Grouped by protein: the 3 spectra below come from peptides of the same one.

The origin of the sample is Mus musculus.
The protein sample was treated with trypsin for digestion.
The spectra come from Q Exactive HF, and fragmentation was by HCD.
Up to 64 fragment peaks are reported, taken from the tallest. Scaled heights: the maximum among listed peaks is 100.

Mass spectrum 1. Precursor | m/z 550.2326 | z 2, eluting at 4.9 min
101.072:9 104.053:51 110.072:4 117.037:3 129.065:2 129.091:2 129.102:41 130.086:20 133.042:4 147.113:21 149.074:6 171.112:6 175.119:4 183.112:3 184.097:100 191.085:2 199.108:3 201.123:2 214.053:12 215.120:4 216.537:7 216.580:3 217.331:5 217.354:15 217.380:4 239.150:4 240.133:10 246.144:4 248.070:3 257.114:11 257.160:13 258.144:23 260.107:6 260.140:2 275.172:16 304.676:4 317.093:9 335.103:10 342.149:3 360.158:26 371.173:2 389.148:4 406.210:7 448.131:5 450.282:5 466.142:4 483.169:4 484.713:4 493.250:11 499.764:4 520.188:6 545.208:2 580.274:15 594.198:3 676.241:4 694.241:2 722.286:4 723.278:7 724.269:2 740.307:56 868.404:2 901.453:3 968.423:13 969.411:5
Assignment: MK[+100.0160]C[+57.0215]SSMQK
Confidence in the match: 0.99
Explained peaks:
immonium Q	101.072
immonium M	104.053
y1-18	129.102
y1-17	130.086
immonium C(cam)	133.042
y1	147.113
int(C[+57.0215]S)	248.070
y2-18	257.160
y2-17	258.144
int(MQ)	260.107
y2	275.172
int(C[+57.0215]SS-18)	317.093
int(C[+57.0215]SS)	335.103
b2-18	342.149
b2	360.158
int(K[+100.0160]C[+57.0215])	389.148
y3	406.210
int(C[+57.0215]SSM)	466.142
y7^2+	484.713
y4	493.250
b3	520.188
y5	580.274
b5-18	676.241
y6-17	723.278
y6	740.307
y7	968.423

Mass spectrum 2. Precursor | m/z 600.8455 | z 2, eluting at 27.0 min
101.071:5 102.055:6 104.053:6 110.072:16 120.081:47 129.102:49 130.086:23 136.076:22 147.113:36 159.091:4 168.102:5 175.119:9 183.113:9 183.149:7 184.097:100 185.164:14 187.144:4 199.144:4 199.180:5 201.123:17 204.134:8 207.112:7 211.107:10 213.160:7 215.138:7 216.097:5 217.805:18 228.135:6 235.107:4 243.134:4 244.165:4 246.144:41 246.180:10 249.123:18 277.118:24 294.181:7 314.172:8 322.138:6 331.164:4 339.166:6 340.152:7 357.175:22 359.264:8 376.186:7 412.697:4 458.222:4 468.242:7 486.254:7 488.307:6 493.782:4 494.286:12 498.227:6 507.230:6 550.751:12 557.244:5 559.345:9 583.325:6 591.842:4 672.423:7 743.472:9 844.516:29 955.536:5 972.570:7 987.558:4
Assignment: K[+100.0160]QTALAELVK
Confidence in the match: 0.99
Explained peaks:
immonium Q	101.071
immonium E	102.055
y1-18	129.102
y1-17	130.086
y1	147.113
a1	201.123
y2	246.180
int(LAE)	314.172
b2-18	339.166
b2-17	340.152
b2	357.175
y3	359.264
b3	458.222
y4	488.307
y5	559.345
precursor-18^2+	591.842
y6	672.423
y7	743.472
y8	844.516
y9-17	955.536
y9	972.570

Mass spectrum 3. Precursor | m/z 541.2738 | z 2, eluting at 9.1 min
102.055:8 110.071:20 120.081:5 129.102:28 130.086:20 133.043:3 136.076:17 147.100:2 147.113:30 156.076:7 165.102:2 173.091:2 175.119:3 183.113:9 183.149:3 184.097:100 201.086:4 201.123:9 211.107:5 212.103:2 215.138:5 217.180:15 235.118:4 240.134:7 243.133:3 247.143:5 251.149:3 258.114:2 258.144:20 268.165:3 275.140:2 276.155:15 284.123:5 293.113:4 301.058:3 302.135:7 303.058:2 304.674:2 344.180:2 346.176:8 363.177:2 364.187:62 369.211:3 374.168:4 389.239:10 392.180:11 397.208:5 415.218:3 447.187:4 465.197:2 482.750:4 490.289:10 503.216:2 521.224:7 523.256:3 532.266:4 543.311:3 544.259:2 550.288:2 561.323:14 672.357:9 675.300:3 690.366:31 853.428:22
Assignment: K[+100.0160]YEATLEK
Confidence in the match: 0.99
Explained peaks:
immonium E	102.055
y1-18	129.102
y1-17	130.086
immonium Y	136.076
y1	147.113
int(AT)	173.091
int(EA)	201.086
a1	201.123
int(TL)	215.138
int(LE)	243.133
y2-18	258.144
y2	276.155
int(EAT-18)	284.123
int(YE)	293.113
int(EAT)	302.135
int(TLE)	344.180
a2	364.187
b2-18	374.168
y3	389.239
b2	392.180
int(EATL)	415.218
int(YEAT)	465.197
y4	490.289
b3-18	503.216
b3	521.224
precursor-18^2+	532.266
y5-18	543.311
y5	561.323
y6-18	672.357
b5-18	675.300
y6	690.366
y7	853.428

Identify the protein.
Albumin (Alb, P07724).

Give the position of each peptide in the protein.
MKCSSMQK (222-229), KYEATLEK (376-383), KQTALAELVK (549-558).

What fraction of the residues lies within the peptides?
Sequence coverage is 4% (26 of 608 residues).